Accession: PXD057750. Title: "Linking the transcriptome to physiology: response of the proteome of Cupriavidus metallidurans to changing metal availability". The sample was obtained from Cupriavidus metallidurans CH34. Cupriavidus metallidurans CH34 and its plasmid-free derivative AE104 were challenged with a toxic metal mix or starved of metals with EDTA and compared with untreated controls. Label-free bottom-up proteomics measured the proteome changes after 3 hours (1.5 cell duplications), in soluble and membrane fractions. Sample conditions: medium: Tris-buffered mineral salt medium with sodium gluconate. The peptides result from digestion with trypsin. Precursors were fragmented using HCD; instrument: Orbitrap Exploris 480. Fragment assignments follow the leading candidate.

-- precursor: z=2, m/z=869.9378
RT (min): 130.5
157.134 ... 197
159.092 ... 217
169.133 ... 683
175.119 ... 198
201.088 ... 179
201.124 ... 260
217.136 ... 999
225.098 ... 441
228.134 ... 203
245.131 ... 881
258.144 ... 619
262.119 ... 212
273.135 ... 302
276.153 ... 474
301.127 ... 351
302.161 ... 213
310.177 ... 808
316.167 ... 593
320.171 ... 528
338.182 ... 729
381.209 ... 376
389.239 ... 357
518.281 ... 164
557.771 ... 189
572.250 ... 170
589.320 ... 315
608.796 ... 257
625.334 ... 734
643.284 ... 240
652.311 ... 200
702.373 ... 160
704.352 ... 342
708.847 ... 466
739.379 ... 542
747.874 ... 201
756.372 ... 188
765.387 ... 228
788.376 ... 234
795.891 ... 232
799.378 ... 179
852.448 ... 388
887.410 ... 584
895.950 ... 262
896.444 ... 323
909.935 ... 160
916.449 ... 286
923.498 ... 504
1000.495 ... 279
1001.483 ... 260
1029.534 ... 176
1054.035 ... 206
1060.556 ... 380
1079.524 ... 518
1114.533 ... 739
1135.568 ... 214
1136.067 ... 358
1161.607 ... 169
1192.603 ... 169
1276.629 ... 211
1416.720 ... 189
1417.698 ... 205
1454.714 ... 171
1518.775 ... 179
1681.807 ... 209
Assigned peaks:
310.177,y2 +YK
381.209,y3 +A
625.334,y5 +PF
739.379,y6 +N
852.448,y7 +I
923.498,y8 +A
1060.556,y9 +H
1161.607,y10 +T
1276.629,y11 +D
747.874,y13(2+) +AF
245.131,b2 +LM
316.167,b3 +A
887.410,b8
1000.495,b9 +I
1114.533,b10 +N
557.771,b10(2+)
788.376,b14-NH3(2+)
217.136,a2
228.134,internal IN
Assignment: LMAFDTHAINPFAYK
ID confidence: 99%
Mods: none
Monoisotopic mass: 1737.8549 Da
Mass error: +3.6 ppm
Protein: Extra-cytoplasmic Solute Receptor (bug, Q1LJB2)
Residues: 102-116
Taxon: Cupriavidus metallidurans
Termini: one end was not made by the enzyme